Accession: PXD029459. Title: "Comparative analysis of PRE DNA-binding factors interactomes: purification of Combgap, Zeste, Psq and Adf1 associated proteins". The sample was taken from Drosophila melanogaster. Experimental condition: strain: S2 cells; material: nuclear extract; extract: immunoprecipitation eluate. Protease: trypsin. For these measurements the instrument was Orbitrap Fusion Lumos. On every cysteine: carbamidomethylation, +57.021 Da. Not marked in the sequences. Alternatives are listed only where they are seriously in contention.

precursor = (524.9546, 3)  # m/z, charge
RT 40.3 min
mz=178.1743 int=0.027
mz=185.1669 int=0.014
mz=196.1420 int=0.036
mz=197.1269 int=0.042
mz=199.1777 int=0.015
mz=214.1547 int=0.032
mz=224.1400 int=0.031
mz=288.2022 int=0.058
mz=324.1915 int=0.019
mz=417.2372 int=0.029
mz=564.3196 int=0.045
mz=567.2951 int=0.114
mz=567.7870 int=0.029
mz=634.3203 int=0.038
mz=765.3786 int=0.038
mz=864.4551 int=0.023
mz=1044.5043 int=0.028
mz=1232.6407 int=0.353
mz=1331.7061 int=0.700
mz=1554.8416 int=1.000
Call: QLVVRPDNSFEIR, probability 99%
Formula: C69H113N21O21
Matched intensity: 53%
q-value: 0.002
Residues whose order the peaks leave open: Q1-L2, R5-D7, N8-S9, F10-E11, I12-R13
Peak labels: {"a2": 214.1547, "b2-H2O": 224.1400, "y2": 288.2022, "b3-NH3": 324.1915, "y4": 564.3196, "y9^2+": 567.2951, "y5-NH3": 634.3203, "y6": 765.3786, "y10": 1232.6407, "y11": 1331.7061}